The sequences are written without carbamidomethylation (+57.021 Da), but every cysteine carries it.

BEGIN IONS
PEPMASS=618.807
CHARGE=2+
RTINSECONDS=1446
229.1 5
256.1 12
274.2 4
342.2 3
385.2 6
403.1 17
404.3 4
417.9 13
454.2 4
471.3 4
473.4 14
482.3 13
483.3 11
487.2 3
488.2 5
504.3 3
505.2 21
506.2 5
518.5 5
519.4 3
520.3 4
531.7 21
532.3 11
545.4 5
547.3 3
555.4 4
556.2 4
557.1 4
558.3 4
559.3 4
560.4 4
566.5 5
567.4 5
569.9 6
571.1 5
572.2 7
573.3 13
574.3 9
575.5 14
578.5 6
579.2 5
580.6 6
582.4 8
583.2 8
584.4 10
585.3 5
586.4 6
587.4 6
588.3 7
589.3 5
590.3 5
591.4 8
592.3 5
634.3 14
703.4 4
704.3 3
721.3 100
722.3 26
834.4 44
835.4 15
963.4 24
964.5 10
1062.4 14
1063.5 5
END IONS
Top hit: SSVEISESKDR
ID confidence: 99%
Chemical formula: C49H85N15O22
Source protein: Chaperonin HSP60, mitochondrial (TCDM_02151, V5BX62)
Location: 387-397
Organism: Trypanosoma cruzi
Identified fragments: 256.1 b3-H2O; 274.2 b3; 385.2 b4-H2O; 403.1 b4; 404.3 b4 M+1; 417.9 y7^2+; 473.4 y8-H2O^2+; 482.3 y8^2+; 487.2 y4-H2O; 505.2 y4; 506.2 y4 M+1; 531.7 y9^2+ or b10^2+; 575.5 y10^2+; 634.3 y5; 703.4 y6-H2O; 721.3 y6; 722.3 y6 M+1; 834.4 y7; 835.4 y7 M+1; 963.4 y8; 964.5 y8 M+1; 1062.4 b10 or y9

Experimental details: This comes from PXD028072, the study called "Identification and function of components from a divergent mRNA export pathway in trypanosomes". Biological source: Trypanosoma cruzi Dm28c. Recorded for this sample: strain: Dm28c; treatment: pull-down bait TcSub2. Peptides were generated by digestion with trypsin. Measured on LTQ Orbitrap XL ETD. Fragment tolerance: 0.5 m/z.